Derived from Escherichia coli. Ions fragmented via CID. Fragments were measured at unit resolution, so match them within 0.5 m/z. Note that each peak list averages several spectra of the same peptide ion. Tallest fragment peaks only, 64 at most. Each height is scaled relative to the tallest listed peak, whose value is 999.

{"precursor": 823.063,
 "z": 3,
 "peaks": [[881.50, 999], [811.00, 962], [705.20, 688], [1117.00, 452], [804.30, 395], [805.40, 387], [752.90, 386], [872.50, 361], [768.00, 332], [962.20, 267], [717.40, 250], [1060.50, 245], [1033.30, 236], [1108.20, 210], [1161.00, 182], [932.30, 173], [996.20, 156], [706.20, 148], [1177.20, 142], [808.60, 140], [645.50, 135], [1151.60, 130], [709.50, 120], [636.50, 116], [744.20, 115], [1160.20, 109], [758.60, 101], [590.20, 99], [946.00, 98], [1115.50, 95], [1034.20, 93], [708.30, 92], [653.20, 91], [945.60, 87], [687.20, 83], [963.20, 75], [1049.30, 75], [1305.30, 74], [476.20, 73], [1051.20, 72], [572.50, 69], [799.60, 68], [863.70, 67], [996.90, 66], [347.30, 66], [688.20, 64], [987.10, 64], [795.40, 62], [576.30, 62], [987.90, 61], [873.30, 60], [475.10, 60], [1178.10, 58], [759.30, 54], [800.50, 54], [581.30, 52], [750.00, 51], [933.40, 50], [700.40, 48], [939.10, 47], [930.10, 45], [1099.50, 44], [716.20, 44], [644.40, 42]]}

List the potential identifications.
LNTFAPHASVIHMDIDPAEM[Oxidation]NK - 99%

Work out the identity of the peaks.
705.20: y6 | 768.00: b14++ | 1161.00: b21++ | 706.20: y6 isotope | 808.60: y14++ | 1151.60: b11 | 590.20: y5-H2O or y10++ | 476.20: b4 | 576.30: b11++ | 644.40: b6